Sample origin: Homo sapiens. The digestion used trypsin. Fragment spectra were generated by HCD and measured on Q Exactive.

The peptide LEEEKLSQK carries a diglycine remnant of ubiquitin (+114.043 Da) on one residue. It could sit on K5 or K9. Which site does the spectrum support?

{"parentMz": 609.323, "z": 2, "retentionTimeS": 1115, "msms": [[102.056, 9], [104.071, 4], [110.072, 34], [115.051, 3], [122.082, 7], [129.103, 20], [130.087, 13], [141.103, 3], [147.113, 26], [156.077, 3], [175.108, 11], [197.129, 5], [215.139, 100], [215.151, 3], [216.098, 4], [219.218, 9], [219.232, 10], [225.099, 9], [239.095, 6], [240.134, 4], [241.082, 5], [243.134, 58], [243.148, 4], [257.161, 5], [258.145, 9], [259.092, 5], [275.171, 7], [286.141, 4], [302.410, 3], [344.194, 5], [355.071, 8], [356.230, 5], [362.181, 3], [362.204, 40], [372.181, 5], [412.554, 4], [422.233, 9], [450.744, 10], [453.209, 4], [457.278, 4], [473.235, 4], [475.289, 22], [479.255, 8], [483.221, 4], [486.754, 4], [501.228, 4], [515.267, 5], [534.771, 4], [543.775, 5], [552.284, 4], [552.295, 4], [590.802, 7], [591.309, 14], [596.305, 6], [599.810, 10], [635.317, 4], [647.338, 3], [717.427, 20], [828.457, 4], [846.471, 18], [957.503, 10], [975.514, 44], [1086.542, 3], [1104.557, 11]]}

K5 is the modified position, so the peptide reads LEEEK[+114.0429]LSQK. The signal assigned to y1+ at 147.113, y3+ at 362.204 and y4+ at 475.289 is compatible with K5 and not with K9.

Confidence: confident, 99%
Marked peaks: 147.113 is y1+, 275.171 is y2+, 362.204 is y3+, 475.289 is y4+, 717.427 is y5+, 846.471 is y6+, 975.514 is y7+, 1104.557 is y8+, 243.134 is b2+, 372.181 is b3+, 129.103 is y1-H2O+, 130.087 is y1-NH3+, 257.161 is y2-H2O+, 258.145 is y2-NH3+, 344.194 is y3-H2O+, 457.278 is y4-H2O+, 828.457 is y6-H2O+, 957.503 is y7-H2O+, 479.255 is y7-H2O++, 1086.542 is y8-H2O+, 543.775 is y8-H2O++, 215.139 is a2+, 216.098 is int SQ, 241.082 is int EE-H2O, 259.092 is int EE, 356.230 is int K[+114.0429]L, 483.221 is int EEK[+114.0429]-H2O, 501.228 is int EEK[+114.0429], 102.056 is Imm-E